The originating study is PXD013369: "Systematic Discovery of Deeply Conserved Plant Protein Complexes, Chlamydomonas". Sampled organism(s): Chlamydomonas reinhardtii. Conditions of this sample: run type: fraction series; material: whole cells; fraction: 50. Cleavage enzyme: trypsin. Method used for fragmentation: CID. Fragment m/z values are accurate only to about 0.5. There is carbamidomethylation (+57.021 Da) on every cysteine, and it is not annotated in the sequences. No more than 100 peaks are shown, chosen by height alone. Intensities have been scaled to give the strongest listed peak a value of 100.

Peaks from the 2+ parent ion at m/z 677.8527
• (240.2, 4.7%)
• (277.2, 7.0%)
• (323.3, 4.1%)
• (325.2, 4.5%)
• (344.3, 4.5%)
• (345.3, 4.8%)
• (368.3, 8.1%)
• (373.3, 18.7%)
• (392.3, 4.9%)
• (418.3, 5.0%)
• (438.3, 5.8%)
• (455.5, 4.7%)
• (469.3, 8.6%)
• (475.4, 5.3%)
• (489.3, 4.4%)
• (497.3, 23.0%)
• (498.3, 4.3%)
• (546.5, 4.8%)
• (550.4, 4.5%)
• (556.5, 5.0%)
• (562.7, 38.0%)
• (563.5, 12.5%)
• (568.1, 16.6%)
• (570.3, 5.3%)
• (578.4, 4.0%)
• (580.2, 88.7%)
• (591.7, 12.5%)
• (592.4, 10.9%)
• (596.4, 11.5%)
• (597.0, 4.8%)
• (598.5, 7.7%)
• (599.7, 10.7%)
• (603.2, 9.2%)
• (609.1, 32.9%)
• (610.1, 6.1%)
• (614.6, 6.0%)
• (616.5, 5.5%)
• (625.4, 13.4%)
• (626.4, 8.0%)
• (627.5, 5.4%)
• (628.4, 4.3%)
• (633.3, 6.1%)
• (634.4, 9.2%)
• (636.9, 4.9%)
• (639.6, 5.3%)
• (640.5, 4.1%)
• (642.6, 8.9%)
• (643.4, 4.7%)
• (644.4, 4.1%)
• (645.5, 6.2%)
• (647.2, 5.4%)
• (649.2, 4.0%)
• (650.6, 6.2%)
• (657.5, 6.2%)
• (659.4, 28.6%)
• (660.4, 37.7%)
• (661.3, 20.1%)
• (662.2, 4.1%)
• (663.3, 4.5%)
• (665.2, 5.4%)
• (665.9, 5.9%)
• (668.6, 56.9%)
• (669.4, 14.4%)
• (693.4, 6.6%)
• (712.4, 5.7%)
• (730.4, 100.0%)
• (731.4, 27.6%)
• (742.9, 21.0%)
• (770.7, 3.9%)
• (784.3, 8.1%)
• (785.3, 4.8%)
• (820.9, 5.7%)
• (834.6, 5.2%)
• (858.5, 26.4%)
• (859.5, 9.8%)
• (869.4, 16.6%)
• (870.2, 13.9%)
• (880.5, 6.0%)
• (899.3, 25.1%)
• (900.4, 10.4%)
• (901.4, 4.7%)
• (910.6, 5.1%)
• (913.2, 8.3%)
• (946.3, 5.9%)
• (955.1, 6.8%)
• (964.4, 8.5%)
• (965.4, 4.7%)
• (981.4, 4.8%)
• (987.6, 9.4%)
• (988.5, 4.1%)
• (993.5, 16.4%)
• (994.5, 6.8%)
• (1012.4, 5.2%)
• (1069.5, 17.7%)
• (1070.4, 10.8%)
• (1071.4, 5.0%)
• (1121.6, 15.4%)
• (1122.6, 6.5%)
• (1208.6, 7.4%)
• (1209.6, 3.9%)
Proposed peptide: YGFEKPSAIQSK 99%
Elemental formula: C62H95N15O19 | Theoretical neutral mass: 1353.6929 Da | Intensity explained: 35% | Protein match: RNA helicase (CHLRE_06g298650v5, A0A2K3DQS2) | Peptide ends: one end was not made by the enzyme
Fragment assignments: y(7) = 730.4 | precursor-H2O++ = 668.6 | y(7) isotope = 731.4 | y(8) = 858.5 | b(4) = 497.3 | y(10)++ = 568.1 | b(9) = 993.5 | b(10) = 1121.6 | b(5) = 625.4 | y(11)++ = 596.4 | y(8) isotope = 859.5 | y(9) = 987.6 | a(4) = 469.3 | b(3) = 368.3 | b(11) = 1208.6 | b(9) isotope = 994.5 | b(10) isotope = 1122.6 | y(6) = 633.3 | b(8) = 880.5 | y(7)-H2O = 712.4 | y(4) = 475.4 | y(5) = 546.5 | y(3)-H2O = 344.3 | b(4) isotope = 498.3 | y(9) isotope = 988.5 | b(11) isotope = 1209.6